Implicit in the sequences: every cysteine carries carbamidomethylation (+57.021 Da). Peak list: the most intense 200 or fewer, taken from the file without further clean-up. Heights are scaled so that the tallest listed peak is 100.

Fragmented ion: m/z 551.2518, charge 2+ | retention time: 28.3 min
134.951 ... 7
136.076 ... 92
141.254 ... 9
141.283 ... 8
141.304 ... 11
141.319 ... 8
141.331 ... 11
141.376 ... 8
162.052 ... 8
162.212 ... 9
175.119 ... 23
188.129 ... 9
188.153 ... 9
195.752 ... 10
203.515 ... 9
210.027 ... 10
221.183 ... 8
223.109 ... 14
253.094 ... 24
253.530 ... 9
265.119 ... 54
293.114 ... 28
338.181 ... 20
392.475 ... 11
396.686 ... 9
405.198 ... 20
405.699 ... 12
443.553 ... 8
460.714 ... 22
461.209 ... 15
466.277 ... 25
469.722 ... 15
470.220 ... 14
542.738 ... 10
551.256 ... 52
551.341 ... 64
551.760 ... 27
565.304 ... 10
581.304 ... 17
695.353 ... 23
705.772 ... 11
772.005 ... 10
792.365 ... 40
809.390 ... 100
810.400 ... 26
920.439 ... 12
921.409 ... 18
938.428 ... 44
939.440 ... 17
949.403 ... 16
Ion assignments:
809.39	y6
136.08	Y immonium
265.12	a2
938.43	y7
792.37	y6-NH3
293.11	b2
810.40	y6 isotope
466.28	y3
175.12	y1
695.35	y5
460.71	y7-H2O²⁺
338.18	y2
405.20	y6²⁺
921.41	y7-NH3
939.44	y7 isotope
581.30	y4
461.21	y7-NH3²⁺
469.72	y7²⁺
470.22	y7²⁺ isotope
405.70	y6²⁺ isotope
542.74	parent-NH3²⁺
396.69	y6-NH3²⁺
Peptide call: YENNDKYR
Confidence: near certain
Modifications: none; Calculated monoisotopic mass: 1100.4887 Da; Precursor mass error: +0.3 ppm; Bond coverage: 7 of 7; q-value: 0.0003; From protein: Nuclear speckle splicing regulatory protein 1 (NSRP1, Q9H0G5); Species: Homo sapiens; Observed mass: 1100.489 Da; Order not shown by the fragments: none

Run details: The specimen is from Homo sapiens. Sample conditions: strain: HEK293T; material: cells; extract: FLAG pull-down of PP7-tagged RNA. Digestion: trypsin. MS/MS on Orbitrap Fusion, fragmentation by HCD.